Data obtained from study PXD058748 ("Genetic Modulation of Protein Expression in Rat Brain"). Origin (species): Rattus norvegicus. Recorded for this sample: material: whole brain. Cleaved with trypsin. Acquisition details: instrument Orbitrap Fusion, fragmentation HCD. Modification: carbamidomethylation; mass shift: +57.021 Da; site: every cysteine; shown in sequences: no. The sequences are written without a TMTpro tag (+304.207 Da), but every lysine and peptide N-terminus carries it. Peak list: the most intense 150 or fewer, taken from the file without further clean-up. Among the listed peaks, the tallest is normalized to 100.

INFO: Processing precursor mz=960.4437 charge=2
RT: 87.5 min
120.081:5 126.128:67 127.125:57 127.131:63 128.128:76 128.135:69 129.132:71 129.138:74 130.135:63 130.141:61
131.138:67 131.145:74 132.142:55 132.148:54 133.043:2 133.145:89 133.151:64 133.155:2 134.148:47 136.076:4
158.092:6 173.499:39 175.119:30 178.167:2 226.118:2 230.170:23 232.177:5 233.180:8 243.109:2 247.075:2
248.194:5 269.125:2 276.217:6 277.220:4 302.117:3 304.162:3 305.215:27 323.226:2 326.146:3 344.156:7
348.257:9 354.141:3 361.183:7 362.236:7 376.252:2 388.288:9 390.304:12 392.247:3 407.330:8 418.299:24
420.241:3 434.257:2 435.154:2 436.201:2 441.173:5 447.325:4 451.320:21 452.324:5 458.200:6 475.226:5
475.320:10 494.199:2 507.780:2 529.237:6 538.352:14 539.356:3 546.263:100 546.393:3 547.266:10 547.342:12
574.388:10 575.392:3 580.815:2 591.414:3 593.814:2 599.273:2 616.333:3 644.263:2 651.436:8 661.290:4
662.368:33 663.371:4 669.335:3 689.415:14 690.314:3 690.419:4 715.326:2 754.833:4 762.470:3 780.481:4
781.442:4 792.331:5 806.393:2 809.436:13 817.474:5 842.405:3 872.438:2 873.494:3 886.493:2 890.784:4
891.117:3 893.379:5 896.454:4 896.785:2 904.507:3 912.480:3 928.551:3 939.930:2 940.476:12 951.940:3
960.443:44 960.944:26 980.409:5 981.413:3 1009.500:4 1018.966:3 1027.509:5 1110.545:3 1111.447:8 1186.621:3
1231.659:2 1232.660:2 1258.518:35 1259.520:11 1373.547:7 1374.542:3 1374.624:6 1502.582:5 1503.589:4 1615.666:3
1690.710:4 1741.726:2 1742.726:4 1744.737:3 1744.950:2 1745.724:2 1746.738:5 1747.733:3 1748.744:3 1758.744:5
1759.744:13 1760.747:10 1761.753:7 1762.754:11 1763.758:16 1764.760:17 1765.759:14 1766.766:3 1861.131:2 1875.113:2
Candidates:
1. LEDFMSTMDANGER: 0.99
Chemical formula: C73[13C]7H127N19[15N]2O29S2; Error: +0.2 ppm; Matched intensity: 77%; Cleavages seen: 13 of 13; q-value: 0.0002; Protein: Spectrin beta chain, non-erythrocytic 2 (Sptbn2, Q9QWN8); Location: 1214-1227; Precursor neutral mass: 1918.873 Da; Residues the ladder does not order: none
Annotated peaks:
  175.119 y1
  304.162 y2
  361.183 y3
  475.226 y4
  546.263 y5
  661.290 y6
  792.331 y7
  893.379 y8
  980.409 y9
  1111.447 y10
  1258.518 y11
  1373.547 y12
  1502.582 y13
  418.299 b1
  547.342 b2
  662.368 b3
  809.436 b4
  940.476 b5
  1027.509 b6
  1374.624 b9
  158.092 y1-17
  344.156 y3-17
  458.200 y4-17
  529.237 y5-17
  644.263 y6-17
  1009.500 b6-18
  1110.545 b7-18
  390.304 a1
  781.442 a4
  912.480 a5
  960.443 parent^2+
  243.109 int ANG
  247.075 int MD
  435.154 int STMD
  120.081 F immonium
  305.215 whole tag
  126.128 reporter
  127.125 reporter
  127.131 reporter
  128.128 reporter
  128.135 reporter
  129.132 reporter
  129.138 reporter
  130.135 reporter
  130.141 reporter
  131.138 reporter
  131.145 reporter
  132.142 reporter
  132.148 reporter
  133.145 reporter
  133.151 reporter
  133.155 reporter
  134.148 reporter
  547.266 y5 isotope
  663.371 b3 isotope
  960.944 parent^2+ isotope
  981.413 y9 isotope
  1259.520 y11 isotope
  1374.542 y12 isotope
  1503.589 y13 isotope